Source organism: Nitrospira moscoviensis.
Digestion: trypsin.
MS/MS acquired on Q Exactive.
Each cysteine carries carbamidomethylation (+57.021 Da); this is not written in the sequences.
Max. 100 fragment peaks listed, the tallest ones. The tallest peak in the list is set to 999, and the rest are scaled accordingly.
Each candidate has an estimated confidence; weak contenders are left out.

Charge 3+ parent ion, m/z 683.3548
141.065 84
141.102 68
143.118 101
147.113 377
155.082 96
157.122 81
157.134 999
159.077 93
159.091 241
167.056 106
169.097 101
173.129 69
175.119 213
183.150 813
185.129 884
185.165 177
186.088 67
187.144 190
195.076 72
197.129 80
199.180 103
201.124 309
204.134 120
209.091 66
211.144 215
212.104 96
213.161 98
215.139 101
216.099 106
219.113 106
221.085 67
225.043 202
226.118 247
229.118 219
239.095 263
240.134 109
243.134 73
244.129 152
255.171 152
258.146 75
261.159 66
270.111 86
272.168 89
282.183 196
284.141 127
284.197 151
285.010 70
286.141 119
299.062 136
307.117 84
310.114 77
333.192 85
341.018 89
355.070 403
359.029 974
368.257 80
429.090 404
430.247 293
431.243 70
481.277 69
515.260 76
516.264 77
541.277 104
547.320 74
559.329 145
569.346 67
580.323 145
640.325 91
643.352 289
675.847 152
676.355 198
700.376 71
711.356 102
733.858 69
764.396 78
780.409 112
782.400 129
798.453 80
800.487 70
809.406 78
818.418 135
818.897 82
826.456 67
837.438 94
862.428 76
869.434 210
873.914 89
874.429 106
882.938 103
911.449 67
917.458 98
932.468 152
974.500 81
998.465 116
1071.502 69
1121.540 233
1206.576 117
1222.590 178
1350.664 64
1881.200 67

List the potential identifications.
ALVEGIDKTGFSRDEPWK (secure, 99%)

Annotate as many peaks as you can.
157.13 a2, 185.13 b2, 147.11 y1, 430.25 y3, 159.09 immonium W, 1121.54 y9, 676.36 y11++ isotope, 1222.59 y10, 932.47 y16++, 675.85 y11++, 284.20 b3, 818.42 y14++, 286.14 int(VEG), 874.43 y15-NH3++, 541.28 y4-H2O, 882.94 y15++, 917.46 y7, 873.91 y15-H2O++, 333.19 y2, 809.41 y14-H2O++, 826.46 b8, 1350.66 y11

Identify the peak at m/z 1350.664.
Peak at m/z 1350.664, assigned y11: the last 11 residues (KTGFSRDEPWK), charge 1+.